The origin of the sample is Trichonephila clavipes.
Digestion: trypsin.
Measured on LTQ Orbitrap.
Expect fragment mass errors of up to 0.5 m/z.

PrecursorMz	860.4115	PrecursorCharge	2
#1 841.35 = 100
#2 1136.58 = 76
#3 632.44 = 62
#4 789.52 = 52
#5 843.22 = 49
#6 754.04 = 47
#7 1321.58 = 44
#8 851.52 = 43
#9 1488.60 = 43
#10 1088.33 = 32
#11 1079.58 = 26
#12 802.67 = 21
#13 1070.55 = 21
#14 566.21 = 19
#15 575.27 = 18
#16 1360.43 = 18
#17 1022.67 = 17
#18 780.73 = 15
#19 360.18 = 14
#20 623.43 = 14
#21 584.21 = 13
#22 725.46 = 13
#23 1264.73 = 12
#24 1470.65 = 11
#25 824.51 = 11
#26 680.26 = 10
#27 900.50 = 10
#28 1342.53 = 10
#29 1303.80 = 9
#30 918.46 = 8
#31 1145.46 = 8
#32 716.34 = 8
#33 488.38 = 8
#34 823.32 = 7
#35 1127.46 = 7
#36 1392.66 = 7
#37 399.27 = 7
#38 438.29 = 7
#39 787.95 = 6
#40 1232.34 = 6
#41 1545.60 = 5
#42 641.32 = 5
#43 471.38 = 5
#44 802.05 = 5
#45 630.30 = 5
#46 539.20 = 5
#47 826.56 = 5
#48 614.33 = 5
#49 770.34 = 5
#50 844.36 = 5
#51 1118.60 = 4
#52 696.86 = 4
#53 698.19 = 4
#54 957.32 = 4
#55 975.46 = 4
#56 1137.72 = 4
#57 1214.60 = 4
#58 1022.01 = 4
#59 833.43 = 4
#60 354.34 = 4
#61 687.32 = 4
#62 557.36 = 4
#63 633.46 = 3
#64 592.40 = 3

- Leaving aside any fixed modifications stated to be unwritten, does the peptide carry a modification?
  Modifications to report: none.

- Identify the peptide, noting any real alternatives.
  AAAGGAGQGGYGGLGSQGAGR (99%)

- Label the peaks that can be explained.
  {"360.18": "y4", "399.27": "b6", "438.29": "b7-H2O", "488.38": "y5", "557.36": "y6-H2O", "566.21": "b8-H2O", "575.27": "y6", "584.21": "b8", "614.33": "y7-H2O", "623.43": "b9-H2O", "632.44": "y7", "633.46": "y7 M+1", "641.32": "b9", "680.26": "b10-H2O", "696.86": "y16++", "698.19": "b10", "725.46": "y17++", "754.04": "y18++", "789.52": "y19++", "802.67": "y9", "833.43": "a11", "843.22": "b11-H2O", "851.52": "precursor-H2O++", "900.50": "b12-H2O", "918.46": "b12", "957.32": "b13-H2O", "975.46": "b13", "1022.67": "y11", "1070.55": "b14-H2O", "1079.58": "y12", "1088.33": "b14", "1118.60": "y13-H2O", "1127.46": "b15-H2O", "1136.58": "y13", "1137.72": "y13 M+1", "1145.46": "b15", "1214.60": "b16-H2O", "1264.73": "y14", "1321.58": "y15", "1342.53": "b17-H2O", "1360.43": "b17", "1392.66": "y16", "1470.65": "b19-H2O", "1488.60": "b19", "1545.60": "b20"}

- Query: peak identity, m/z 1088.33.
  The peak at m/z 1088.33 belongs to b14, i.e. the first 14 residues (AAAGGAGQGGYGGL), charge 1+.

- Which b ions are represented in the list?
  b6, b8, b9, b10, b12, b13, b14, b15, b17, b19 and b20.

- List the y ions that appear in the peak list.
  y4, y5, y6, y7, y9, y11, y12, y13, y14, y15, y16, y17, y18 and y19.